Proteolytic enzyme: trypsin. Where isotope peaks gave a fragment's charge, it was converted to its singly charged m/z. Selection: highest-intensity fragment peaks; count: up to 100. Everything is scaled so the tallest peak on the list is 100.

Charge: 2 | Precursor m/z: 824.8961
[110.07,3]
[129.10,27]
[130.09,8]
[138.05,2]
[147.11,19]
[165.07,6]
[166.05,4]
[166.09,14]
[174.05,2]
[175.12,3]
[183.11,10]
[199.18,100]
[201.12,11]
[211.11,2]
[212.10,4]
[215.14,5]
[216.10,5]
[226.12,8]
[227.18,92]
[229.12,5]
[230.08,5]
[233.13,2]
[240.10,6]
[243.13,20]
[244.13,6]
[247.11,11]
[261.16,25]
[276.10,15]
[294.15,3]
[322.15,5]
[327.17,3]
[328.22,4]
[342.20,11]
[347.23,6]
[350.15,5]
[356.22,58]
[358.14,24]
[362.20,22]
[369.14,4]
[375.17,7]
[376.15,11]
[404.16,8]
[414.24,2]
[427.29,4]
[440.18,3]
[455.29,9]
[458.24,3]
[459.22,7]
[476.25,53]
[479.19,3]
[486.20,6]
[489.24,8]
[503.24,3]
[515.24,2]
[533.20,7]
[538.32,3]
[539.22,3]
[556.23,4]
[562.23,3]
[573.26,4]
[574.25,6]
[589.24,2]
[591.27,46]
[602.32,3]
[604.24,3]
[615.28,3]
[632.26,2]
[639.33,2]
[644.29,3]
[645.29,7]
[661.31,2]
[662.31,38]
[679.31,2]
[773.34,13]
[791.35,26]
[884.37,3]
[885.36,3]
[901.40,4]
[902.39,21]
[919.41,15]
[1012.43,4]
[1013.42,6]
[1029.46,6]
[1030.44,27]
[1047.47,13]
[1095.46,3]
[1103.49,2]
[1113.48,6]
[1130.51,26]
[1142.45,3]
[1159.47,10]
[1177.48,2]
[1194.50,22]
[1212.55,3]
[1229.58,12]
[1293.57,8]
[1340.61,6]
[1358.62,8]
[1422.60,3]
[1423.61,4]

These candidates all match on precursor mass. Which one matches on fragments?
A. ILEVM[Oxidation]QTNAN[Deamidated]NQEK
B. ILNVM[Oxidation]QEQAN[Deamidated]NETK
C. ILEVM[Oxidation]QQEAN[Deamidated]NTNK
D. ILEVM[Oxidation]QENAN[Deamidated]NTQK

The answer is C. b and y ions with a match: 10 for A, 3 for B, 15 for C and 10 for D.

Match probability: 0.98
Fragment ions: a2 (199.18), b2 (227.18), b3 (356.22), y4 (476.25), y5 (591.27), y6 (662.31), y1-H2O (129.10), y9-NH3 (1030.44), y10-CH4SO (1130.51), y7 (791.35), y2 (261.16), internal EVM[Oxidation]-H2O (358.14), y3 (362.20), y10 (1194.50), y8-NH3 (902.39), internal LE (243.13), y1 (147.11), y8 (919.41), internal M[Oxidation]Q (276.10), y9 (1047.47), y7-H2O (773.34), y11-CH4SO (1229.58), internal LEV (342.20), internal EVM[Oxidation] (376.15), internal VM[Oxidation] (247.11), internal EV-CO (201.12), b4 (455.29), internal M[Oxidation]QQ (404.16), y1-NH3 (130.09), internal LEVM[Oxidation] (489.24), y12-CH4SO (1358.62), y11 (1293.57), y6-NH3 (645.29), internal VM[Oxidation]Q (375.17), y4-NH3 (459.22), internal M[Oxidation]QQE (533.20), y9-H2O (1029.46), y5-NH3 (574.25), y2-NH3 (244.13), internal EV (229.12), internal LE-CO (215.14), internal NT (216.10), y5-H2O (573.26), a4 (427.29), a3 (328.22), y8-H2O (901.40), y4-H2O (458.24), b5-CH4SO (538.32), y6-H2O (644.29), b5 (602.32), internal EV-H2O (211.11), y10-NH3 (1177.48)